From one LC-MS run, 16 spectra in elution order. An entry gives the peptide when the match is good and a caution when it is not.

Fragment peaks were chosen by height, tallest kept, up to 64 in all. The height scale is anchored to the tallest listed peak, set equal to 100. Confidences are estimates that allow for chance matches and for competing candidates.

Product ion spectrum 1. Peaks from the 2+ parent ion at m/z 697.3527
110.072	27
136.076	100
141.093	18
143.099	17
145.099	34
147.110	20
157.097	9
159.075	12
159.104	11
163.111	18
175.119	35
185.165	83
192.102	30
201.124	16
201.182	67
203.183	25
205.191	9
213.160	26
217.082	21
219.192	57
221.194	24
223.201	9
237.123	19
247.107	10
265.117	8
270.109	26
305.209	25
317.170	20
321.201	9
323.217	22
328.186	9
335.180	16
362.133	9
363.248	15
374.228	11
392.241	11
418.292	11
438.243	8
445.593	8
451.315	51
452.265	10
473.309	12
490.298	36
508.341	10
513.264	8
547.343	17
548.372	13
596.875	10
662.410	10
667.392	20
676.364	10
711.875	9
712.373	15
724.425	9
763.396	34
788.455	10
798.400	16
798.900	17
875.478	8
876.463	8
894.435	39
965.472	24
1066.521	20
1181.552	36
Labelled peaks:
ion	m/z
y1	175.119
y4	490.298
y6	676.364
y7	763.396
y8	894.435
y9	965.472
y10	1066.521
y11	1181.552
b2	213.160
b3	328.186
a2	185.165
Candidate: VIDTAMSADTTIR (99%)
Chemical formula: C57H100N16O22S
Share of listed intensity explained: 26%
Bonds covered: 8 of 12
Neutral mass: 1392.691 Da

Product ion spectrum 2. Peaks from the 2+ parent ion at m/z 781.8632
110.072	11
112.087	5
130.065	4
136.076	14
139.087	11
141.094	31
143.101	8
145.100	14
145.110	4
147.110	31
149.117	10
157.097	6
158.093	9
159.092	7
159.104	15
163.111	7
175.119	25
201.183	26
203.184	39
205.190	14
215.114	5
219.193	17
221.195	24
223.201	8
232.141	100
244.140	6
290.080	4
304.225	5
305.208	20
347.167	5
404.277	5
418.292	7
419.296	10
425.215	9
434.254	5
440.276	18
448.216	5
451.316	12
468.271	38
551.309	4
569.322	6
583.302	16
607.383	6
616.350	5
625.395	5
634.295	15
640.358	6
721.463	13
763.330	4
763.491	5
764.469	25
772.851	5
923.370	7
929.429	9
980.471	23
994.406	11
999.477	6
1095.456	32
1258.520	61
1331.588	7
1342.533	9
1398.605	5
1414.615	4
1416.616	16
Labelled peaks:
ion	m/z
y1	175.119
y2	232.141
y3	347.167
y4	448.216
y5	634.295
y6	763.330
y7	923.370
y8	994.406
y9	1095.456
b1	468.271
b2	569.322
b3	640.358
b5	929.429
b8	1331.588
y1-NH3	158.093
y2-NH3	215.114
b2-H2O	551.309
a1	440.276
precursor-H2O++	772.851
imm. R-NH3	112.087
imm. Y	136.076
imm. W	159.092
Candidate: (itraq8)-YTAC(cam)EWTDGR (99%)
Chemical formula: C60[13C]7H99N18[15N]O22S
Share of listed intensity explained: 38%
Bonds covered: 9 of 9
Neutral mass: 1561.712 Da

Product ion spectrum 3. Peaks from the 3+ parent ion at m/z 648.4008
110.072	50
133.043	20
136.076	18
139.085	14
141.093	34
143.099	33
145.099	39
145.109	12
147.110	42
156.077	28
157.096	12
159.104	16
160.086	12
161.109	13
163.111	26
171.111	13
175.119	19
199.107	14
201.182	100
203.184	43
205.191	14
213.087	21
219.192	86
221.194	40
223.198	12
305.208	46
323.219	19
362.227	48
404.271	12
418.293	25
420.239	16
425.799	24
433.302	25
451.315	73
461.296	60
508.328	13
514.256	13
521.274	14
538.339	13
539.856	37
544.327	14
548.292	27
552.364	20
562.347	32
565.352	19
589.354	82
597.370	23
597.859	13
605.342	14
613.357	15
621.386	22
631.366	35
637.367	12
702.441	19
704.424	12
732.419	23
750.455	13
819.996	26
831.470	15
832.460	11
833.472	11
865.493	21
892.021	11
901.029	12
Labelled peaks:
ion	m/z
y1	451.315
y3	637.367
y4	750.455
y5	865.493
b1	418.293
b2++	425.799
b4++	539.856
b5++	597.370
y1-H2O	433.302
y2-H2O	562.347
Candidate: (itraq8)-LK(itraq8)LN(deam)DIGEK(itraq8) (65%); alternatively other (35%)
Neutral mass: 1942.181 Da

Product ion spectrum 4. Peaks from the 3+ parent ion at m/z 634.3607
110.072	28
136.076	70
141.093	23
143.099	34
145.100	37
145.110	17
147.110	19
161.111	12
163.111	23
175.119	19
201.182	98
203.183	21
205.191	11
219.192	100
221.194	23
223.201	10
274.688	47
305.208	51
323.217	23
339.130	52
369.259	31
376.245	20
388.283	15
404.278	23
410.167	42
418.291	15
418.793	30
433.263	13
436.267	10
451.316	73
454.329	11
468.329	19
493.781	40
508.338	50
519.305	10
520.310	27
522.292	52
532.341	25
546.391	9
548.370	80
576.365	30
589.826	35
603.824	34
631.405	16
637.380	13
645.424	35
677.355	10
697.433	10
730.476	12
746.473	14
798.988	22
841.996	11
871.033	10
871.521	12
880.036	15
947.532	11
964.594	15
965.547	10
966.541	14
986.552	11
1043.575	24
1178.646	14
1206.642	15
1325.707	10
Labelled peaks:
ion	m/z
y1	451.316
y2	548.370
y2++	274.688
b5	871.521
b5++	436.267
b6	986.552
b6++	493.781
b7	1043.575
b7++	522.292
b8	1206.642
b8++	603.824
b9++	677.355
a8	1178.646
imm. Y	136.076
Candidate: (itraq8)-RAPIEDGYFPK(itraq8) (98%)
Chemical formula: C74[13C]14H137N21[15N]2O23
Share of listed intensity explained: 29%
Bonds covered: 6 of 10
Neutral mass: 1900.060 Da

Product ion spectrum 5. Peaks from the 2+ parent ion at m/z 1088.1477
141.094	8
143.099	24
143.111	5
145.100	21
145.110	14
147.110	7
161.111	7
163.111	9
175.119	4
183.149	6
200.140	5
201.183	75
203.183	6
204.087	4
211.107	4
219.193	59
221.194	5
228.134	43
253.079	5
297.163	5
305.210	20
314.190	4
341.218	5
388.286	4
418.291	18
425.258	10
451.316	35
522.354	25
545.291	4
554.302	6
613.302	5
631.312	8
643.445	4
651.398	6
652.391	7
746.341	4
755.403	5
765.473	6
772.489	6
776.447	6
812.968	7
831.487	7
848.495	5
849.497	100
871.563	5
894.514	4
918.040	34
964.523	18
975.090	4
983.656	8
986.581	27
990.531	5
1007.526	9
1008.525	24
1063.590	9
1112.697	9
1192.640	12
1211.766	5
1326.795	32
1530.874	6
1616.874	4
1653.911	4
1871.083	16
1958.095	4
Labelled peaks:
ion	m/z
y1	451.316
y2	522.354
y3	651.398
y5	849.497
y6	964.523
y7	1063.590
y8	1192.640
y9++	812.968
y11++	918.040
b2	228.134
b3	341.218
b6	983.656
b7	1112.697
b8	1211.766
b9	1326.795
y5-H2O	831.487
b2-NH3	211.107
a2	200.140
int(PIK(itraq8))	643.445
int(PIK(itraq8)E)	772.489
int(K(itraq8)EVD)	776.447
int(PIK(itraq8)EVD)	986.581
cleaved tag	305.210
Candidate: LNIPIK(itraq8)EVDPTEAK(itraq8) (99%)
Chemical formula: C84[13C]14H167N23[15N]2O29
Share of listed intensity explained: 49%
Bonds covered: 10 of 13
Neutral mass: 2174.281 Da

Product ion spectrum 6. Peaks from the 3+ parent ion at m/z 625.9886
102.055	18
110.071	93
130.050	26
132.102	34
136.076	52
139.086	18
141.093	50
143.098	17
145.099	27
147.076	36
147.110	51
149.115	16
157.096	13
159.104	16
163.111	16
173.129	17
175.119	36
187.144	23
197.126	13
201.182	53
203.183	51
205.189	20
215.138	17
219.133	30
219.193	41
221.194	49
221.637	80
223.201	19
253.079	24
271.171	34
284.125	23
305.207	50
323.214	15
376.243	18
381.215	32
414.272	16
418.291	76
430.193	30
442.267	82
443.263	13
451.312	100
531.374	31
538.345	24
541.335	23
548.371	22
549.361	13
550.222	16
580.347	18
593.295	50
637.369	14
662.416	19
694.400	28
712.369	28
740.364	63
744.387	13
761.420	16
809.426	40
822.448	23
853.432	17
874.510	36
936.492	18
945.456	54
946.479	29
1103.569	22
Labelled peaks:
ion	m/z
y1	132.102
y2	219.133
b1	442.267
b1++	221.637
b2	541.335
b2++	271.171
b4	761.420
b4++	381.215
b5	874.510
b10++	712.369
a1	414.272
int(PEHAD)	550.222
imm. E	102.055
imm. H	110.071
imm. Y	136.076
Candidate: (itraq8)-HVYGIPEHADSFSL (99%)
Chemical formula: C79[13C]7H126N21[15N]O25
Share of listed intensity explained: 29%
Bonds covered: 7 of 13
Organism: Penaeus vannamei
Neutral mass: 1874.944 Da

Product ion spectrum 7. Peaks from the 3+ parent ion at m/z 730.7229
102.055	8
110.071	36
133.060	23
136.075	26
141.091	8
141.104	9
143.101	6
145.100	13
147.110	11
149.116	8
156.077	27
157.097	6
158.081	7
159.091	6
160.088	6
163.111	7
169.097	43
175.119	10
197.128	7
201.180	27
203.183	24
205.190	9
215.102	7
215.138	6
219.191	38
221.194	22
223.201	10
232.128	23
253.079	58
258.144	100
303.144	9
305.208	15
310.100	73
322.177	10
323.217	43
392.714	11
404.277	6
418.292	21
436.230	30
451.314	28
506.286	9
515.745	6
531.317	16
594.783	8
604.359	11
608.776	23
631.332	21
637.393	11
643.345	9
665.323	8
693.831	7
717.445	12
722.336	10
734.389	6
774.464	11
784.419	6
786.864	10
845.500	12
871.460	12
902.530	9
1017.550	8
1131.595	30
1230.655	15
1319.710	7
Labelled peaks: -
Candidate: unassigned
Neutral mass: 2189.147 Da

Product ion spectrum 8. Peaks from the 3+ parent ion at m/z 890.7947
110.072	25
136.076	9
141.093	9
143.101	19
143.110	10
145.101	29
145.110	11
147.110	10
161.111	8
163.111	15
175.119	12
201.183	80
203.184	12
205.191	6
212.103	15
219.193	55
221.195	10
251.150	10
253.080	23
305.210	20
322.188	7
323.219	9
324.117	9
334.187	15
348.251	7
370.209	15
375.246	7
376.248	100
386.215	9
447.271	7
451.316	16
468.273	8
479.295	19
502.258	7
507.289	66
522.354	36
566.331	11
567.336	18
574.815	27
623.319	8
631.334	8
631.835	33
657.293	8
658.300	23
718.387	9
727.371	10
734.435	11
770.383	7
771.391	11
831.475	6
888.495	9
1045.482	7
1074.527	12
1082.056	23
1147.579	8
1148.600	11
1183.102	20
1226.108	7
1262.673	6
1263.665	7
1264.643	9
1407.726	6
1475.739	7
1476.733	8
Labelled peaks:
ion	m/z
y1	451.316
y2	522.354
y4	734.435
y7	1148.600
y7++	574.815
y8	1262.673
y8++	631.835
y17++	1082.056
y18++	1147.579
b1	376.248
b2	507.289
b4	718.387
b5	831.475
b6	888.495
b11	1407.726
b17++	1074.527
y8-NH3++	623.319
a1	348.251
a2	479.295
Candidate: (itraq8)-AMPNLGISFGN(deam)NEREPDAK(itraq8) picked at isotope +1 (70%); alternatively other (30%)
Neutral mass: 2669.362 Da (M+1 peak)

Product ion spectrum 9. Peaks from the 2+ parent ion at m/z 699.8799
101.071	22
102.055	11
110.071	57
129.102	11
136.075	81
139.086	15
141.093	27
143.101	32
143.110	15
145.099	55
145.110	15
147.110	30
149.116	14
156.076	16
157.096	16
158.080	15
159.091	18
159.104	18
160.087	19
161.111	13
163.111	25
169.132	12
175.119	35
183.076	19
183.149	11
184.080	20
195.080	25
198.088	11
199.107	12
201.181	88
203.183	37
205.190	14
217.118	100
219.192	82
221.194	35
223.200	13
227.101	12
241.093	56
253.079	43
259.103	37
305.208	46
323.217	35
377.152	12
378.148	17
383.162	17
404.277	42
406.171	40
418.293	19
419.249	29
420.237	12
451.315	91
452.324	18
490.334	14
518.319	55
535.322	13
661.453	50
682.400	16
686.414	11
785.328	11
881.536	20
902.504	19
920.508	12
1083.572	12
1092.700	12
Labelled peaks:
ion	m/z
y2	217.118
b1	419.249
b2	518.319
b4	686.414
b6	920.508
b7	1083.572
y1-H2O	102.055
y2-H2O	199.107
b6-H2O	902.504
a2	490.334
imm. Y	136.075
cleaved tag	305.208
Candidate: (itraq8)-NVPAFSYVPT (99%)
Chemical formula: C59[13C]7H99N14[15N]O18
Share of listed intensity explained: 22%
Bonds covered: 6 of 9
Organism: Penaeus vannamei
Neutral mass: 1397.745 Da

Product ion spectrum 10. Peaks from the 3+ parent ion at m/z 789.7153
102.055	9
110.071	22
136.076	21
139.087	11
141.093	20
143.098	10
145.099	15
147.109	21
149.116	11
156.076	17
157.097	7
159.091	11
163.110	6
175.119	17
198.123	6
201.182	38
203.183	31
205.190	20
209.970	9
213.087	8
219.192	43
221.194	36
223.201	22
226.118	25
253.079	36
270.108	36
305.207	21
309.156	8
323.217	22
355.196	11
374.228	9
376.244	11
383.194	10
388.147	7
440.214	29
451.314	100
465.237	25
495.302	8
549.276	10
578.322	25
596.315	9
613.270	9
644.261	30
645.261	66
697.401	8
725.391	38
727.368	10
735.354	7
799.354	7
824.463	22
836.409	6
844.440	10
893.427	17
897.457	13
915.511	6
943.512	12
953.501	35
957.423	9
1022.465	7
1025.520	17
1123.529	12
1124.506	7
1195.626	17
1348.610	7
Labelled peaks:
ion	m/z
y1	175.119
y4	613.270
y5	799.354
y7	957.423
b1	465.237
b2	578.322
b3	725.391
b4	824.463
b5	953.501
y4-CH4SO	549.276
y5-CH4SO	735.354
y8-CH4SO	1022.465
a3	697.401
imm. E	102.055
imm. Y	136.076
imm. W	159.091
Candidate: (itraq8)-C(cam)LFVEPQTEGTWYQM(ox)R picked at isotope +2 (98%)
Chemical formula: C98[13C]7H157N26[15N]O31S2
Share of listed intensity explained: 22%
Bonds covered: 9 of 15
Neutral mass: 2366.124 Da (M+2 peak)

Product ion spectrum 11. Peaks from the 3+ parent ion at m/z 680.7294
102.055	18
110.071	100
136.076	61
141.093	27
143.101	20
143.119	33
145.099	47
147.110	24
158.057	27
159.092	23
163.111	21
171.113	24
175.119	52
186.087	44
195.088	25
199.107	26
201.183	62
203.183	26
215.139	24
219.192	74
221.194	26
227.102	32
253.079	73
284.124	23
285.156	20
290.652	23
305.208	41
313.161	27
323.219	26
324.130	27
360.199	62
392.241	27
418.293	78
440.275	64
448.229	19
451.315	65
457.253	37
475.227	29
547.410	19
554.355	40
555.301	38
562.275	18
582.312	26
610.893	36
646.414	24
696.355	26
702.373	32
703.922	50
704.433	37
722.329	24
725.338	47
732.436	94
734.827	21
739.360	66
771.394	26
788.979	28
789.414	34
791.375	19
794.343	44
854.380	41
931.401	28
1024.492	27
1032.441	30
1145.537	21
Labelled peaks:
ion	m/z
b1	418.293
b4++	554.355
b5++	610.893
b6++	646.414
b7++	703.922
b8++	732.436
b9++	788.979
y1-H2O	102.055
y2-H2O	215.139
Candidate: (itraq8)-LK(itraq8)EQIADGLSSGLT (99%)
Chemical formula: C75[13C]14H154N22[15N]2O29
Share of listed intensity explained: 17%
Bonds covered: 7 of 13
Organism: Penaeus vannamei
Neutral mass: 2039.166 Da

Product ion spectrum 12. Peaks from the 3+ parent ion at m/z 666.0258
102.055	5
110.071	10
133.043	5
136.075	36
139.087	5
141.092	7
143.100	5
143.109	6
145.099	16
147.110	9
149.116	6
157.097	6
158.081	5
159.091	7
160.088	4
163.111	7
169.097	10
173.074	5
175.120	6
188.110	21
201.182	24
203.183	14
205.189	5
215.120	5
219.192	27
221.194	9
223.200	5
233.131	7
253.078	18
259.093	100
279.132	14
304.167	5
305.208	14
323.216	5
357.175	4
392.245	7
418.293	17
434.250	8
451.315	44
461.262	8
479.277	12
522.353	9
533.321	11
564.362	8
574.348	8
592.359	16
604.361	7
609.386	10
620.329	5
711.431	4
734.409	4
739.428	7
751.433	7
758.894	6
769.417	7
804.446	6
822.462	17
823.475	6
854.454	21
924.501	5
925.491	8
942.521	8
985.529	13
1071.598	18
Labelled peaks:
ion	m/z
y1	451.315
y2	522.353
y3	609.386
y4	769.417
b1	418.293
b2	533.321
b3	604.361
b4	751.433
b5	822.462
b6	985.529
y3-NH3	592.359
b4-NH3	734.409
b5-H2O	804.446
imm. E	102.055
imm. C(cam)	133.043
imm. Y	136.075
Candidate: (itraq8)-IN(deam)AFAYLEC(cam)SAK(itraq8) (99%)
Chemical formula: C76[13C]14H142N20[15N]2O26S
Share of listed intensity explained: 29%
Bonds covered: 10 of 11
Neutral mass: 1995.056 Da

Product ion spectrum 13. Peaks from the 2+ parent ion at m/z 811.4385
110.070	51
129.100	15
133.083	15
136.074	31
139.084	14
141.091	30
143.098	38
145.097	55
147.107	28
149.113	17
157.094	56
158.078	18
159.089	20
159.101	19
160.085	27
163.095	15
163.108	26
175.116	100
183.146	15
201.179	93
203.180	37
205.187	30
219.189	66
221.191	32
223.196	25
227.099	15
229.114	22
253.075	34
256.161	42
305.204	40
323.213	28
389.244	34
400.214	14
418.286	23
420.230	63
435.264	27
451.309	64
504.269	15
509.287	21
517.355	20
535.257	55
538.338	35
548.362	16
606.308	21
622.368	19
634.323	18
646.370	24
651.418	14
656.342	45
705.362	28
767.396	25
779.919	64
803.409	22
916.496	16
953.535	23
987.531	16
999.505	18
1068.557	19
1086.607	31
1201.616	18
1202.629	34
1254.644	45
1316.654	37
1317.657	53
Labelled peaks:
ion	m/z
y1	175.116
y3	389.244
y4	504.269
y7	803.409
y8	916.496
y9	987.531
y10	1086.607
y11	1201.616
b1	420.230
b2	535.257
b3	634.323
b4	705.362
y11 M+1	1202.629
Candidate: (itraq8)-DDVAIGLEDLTR picked at isotope +1 (99%)
Chemical formula: C62[13C]7H117N18[15N]O25
Share of listed intensity explained: 22%
Bonds covered: 8 of 11
Organism: Penaeus vannamei
Neutral mass: 1620.862 Da (M+1 peak)

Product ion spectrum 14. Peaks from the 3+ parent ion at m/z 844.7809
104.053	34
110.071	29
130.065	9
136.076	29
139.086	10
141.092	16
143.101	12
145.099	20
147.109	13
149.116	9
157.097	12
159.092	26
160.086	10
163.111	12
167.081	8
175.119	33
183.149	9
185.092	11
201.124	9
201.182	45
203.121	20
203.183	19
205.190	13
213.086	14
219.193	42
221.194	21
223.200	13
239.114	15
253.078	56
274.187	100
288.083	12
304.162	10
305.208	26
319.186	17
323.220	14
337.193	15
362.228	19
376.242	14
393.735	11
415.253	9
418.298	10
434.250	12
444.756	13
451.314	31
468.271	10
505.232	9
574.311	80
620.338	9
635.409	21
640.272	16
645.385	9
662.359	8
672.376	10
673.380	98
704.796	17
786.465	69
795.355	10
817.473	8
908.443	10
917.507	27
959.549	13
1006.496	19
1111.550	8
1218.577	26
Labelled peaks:
ion	m/z
y1	451.314
y3	635.409
b6	817.473
b8	959.549
b2-H2O	415.253
imm. Y	136.076
Candidate: (itraq8)-AGGVVEAAISYSGDISDPSK(itraq8) picked at isotope +1 (40%); alternatively other (60%)
Neutral mass: 2531.321 Da (M+1 peak)

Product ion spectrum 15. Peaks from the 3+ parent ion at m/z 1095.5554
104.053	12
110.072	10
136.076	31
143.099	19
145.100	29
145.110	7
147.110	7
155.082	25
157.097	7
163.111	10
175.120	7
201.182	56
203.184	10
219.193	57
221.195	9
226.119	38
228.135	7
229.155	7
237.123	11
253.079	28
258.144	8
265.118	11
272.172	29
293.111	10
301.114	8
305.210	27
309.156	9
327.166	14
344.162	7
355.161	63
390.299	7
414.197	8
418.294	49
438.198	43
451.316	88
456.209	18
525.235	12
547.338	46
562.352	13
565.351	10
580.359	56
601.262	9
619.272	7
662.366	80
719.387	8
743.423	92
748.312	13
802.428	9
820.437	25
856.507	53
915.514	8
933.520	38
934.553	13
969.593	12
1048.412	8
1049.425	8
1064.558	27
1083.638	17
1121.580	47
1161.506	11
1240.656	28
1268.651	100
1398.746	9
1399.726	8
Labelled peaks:
ion	m/z
y1	451.316
y2	580.359
y3	743.423
y4	856.507
y5	969.593
y6	1083.638
y9	1398.746
b1	418.294
b2	547.338
b3	662.366
b4	719.387
b5	820.437
b6	933.520
b7	1064.558
b8	1121.580
b9	1268.651
y2-H2O	562.352
b5-H2O	802.428
b6-H2O	915.514
a1	390.299
a9	1240.656
int(PG)	155.082
int(PGA)	226.119
int(NL)	228.135
int(TY-CO)	237.123
int(TY)	265.118
int(YE)	293.111
int(GEN)	301.114
int(PGAE)	355.161
int(GENL)	414.197
int(PGAET)	456.209
int(PGAETY)	619.272
imm. M	104.053
imm. Y	136.076
cleaved tag	305.210
Candidate: (itraq8)-IEN(deam)GTIMGFPGAETYEGENLLYEK(itraq8) (99%)
Chemical formula: C133[13C]14H226N32[15N]2O48S
Share of listed intensity explained: 70%
Bonds covered: 16 of 23
Neutral mass: 3283.644 Da

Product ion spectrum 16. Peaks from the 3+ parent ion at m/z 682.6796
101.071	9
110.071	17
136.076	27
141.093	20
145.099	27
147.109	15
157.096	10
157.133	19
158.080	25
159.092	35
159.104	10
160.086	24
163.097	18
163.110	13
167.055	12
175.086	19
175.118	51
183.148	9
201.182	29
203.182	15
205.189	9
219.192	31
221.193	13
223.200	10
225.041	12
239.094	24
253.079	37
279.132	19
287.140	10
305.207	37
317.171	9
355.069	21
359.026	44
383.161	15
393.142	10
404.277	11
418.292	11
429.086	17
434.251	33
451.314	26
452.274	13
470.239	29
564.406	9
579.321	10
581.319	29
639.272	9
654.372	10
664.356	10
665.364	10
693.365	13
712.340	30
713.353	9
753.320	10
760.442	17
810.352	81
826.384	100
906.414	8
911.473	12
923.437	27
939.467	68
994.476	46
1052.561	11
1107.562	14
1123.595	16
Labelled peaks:
ion	m/z
y1	175.118
y5	753.320
y6	810.352
y7	923.437
y8	994.476
y9	1107.562
b1	434.251
b3	712.340
b4	826.384
b5	939.467
b6	1052.561
b7	1123.595
y7-NH3	906.414
a5	911.473
int(YDN)	393.142
imm. Y	136.076
imm. W	159.092
Candidate: (itraq8)-EYDNLLAIGNW(ox)FDR (70%); alternatively other (30%)
Neutral mass: 2045.017 Da

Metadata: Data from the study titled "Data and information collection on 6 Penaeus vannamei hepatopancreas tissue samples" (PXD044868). Taxonomy: Penaeus vannamei. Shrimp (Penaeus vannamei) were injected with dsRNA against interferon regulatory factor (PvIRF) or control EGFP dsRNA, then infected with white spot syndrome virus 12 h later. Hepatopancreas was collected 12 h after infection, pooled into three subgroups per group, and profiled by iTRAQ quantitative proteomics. The sample: material: hepatopancreas; treatment: white spot syndrome virus infection; time: 12 h post infection. The peptides result from digestion with trypsin. Note that the instrument was Q Exactive HF.